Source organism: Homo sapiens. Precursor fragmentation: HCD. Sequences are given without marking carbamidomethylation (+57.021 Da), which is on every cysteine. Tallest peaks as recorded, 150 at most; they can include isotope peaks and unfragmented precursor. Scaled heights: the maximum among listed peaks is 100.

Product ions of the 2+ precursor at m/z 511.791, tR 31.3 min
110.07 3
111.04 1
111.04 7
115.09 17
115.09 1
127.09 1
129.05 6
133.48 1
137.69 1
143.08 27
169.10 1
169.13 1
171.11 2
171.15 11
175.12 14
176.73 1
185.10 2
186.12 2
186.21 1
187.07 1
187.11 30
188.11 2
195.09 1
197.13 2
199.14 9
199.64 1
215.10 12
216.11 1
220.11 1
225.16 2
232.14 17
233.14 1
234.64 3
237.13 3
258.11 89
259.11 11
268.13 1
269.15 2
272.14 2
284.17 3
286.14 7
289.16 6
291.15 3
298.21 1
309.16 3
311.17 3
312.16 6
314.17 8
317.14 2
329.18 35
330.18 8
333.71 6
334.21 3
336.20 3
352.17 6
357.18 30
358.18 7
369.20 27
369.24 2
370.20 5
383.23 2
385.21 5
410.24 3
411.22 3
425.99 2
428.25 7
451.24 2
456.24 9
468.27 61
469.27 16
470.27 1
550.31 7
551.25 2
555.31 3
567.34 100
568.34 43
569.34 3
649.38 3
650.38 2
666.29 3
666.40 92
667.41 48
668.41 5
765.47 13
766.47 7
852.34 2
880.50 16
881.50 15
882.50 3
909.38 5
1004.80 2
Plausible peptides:
#1 AADVVVVHGR (firm)
Modified residues: none; Calculated monoisotopic mass: 1021.5669 Da; Explained intensity: 90%; Backbone bonds with an ion: 8 of 9; Protein: 3-ketoacyl-CoA thiolase, peroxisomal (ACAA1, P09110); Protein positions: 35-44; Precursor neutral mass: 1021.567 Da; Order not shown by the fragments: none
Peaks accounted for:
mz,ion
110.07,immonium H
115.09,a2+
143.08,b2+
171.15,internal VV-CO
175.12,y1+
187.07,internal AD
187.11,internal DV-CO
188.11,internal DV-CO iso1
195.09,internal HG
199.14,internal VV
215.10,internal DV
216.11,internal DV iso1
232.14,y2+
233.14,y2+ iso1
237.13,internal VH
258.11,b3+
259.11,b3+ iso1
284.17,y5++
286.14,internal ADV
298.21,internal VVV
314.17,internal DVV
329.18,a4+
330.18,a4+ iso1
333.71,y6++
334.21,y6++ iso1
336.20,internal VVH
352.17,y3-NH3+
357.18,b4+
358.18,b4+ iso1
369.20,y3+
370.20,y3+ iso1
385.21,internal ADVV
428.25,a5+
451.24,y4-NH3+
456.24,b5+
468.27,y4+
469.27,y4+ iso1
470.27,y4+ iso2
550.31,y5-NH3+
555.31,b6+
567.34,y5+
568.34,y5+ iso1
569.34,y5+ iso2
649.38,y6-NH3+
650.38,y6-NH3+ iso1
666.40,y6+
667.41,y6+ iso1
668.41,y6+ iso2
765.47,y7+
766.47,y7+ iso1
880.50,y8+
881.50,y8+ iso1